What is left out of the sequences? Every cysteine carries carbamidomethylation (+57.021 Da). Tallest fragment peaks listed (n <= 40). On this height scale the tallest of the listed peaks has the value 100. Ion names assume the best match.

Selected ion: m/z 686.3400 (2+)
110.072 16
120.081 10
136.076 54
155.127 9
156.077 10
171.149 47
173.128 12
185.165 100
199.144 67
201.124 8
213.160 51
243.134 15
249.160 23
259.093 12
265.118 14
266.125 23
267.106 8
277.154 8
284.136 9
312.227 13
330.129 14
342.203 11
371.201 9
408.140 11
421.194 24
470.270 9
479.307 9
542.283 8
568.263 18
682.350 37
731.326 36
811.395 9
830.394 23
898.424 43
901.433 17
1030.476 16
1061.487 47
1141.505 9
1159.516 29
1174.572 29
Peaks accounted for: 156.08 [y1 +H], 284.14 [y2 +Q], 421.19 [y3 +H], 568.26 [y4 +F], 731.33 [y5 +Y], 830.39 [y6 +V], 901.43 [y7 +A], 1030.48 [y8 +E], 1159.52 [y9 +E], 213.16 [b2 +VI], 342.20 [b3 +E], 542.28 [b5 +EA], 266.13 [y2-18], 267.11 [y2-17], 1141.51 [y9-18], 185.17 [a2], 243.13 [int. IE], 259.09 [int. EE], 330.13 [int. EEA], 110.07 [imm(H)], 120.08 [imm(F)], 136.08 [imm(Y)]
Peptide candidates:
1. VIEEAVYFHQH (99%)
Monoisotopic mass: 1370.6619 Da
Error: +2.6 ppm
Explained intensity: 56%
Backbone bonds with an ion: 9 of 10
Source protein: Lymphocyte antigen 75 (LY75, O60449)
Location: 1365-1375
Neutral mass: 1370.665 Da
Residues the ladder does not order: V1-I2

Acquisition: The analysed material came from Homo sapiens. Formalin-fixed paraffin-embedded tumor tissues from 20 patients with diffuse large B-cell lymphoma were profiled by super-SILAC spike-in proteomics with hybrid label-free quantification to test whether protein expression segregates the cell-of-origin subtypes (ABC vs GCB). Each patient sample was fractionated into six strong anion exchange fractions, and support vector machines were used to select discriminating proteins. Sample details: material: formalin-fixed paraffin-embedded tumor tissue; clinical group: diffuse large B-cell lymphoma; mixed: patient tumor and super-SILAC cell line standard; extract: tryptic peptides, strong anion exchange fractionation. Peptides were fragmented with HCD.